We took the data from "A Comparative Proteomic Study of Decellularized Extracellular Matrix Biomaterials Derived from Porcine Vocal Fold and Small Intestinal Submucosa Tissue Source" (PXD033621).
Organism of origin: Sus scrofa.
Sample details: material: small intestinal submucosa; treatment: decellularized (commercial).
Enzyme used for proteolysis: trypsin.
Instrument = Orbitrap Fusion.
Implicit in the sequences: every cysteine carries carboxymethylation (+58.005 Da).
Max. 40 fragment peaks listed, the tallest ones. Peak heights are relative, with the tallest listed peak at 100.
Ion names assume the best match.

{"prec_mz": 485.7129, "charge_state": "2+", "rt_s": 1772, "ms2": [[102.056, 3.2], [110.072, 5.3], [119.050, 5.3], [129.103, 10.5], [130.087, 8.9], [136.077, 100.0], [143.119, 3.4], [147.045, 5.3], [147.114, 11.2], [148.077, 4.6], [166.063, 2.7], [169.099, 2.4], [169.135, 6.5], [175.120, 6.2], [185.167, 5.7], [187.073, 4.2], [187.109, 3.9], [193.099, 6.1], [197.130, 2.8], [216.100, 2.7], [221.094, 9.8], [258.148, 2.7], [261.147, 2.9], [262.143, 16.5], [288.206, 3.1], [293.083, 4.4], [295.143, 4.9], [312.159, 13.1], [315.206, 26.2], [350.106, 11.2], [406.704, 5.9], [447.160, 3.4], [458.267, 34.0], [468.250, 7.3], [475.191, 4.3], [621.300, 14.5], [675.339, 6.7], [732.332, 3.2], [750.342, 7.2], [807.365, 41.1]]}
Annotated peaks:
147.114	y(1)
262.143	y(2)
458.267	y(4)
621.300	y(5)
750.342	y(6)
807.365	y(7)
221.094	b(2)
129.103	y(1)-H2O
130.087	y(1)-NH3
732.332	y(6)-H2O
193.099	a(2)
169.135	int. PV-CO
187.073	int. GE
197.130	int. PV
293.083	int. EM(diox)
312.159	int. PVD
350.106	int. GEM(diox)
447.160	int. GEM(diox)P
475.191	int. M(diox)PVD
102.056	Imm-E
136.077	Imm-Y
Possible peptides:
1. YGEM(diox)PVDK [90%]
Elemental formula: C41H63N9O16S
Matched intensity: 75%
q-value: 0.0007
Organism: Sus scrofa
Residues whose order the peaks leave open: P5-V6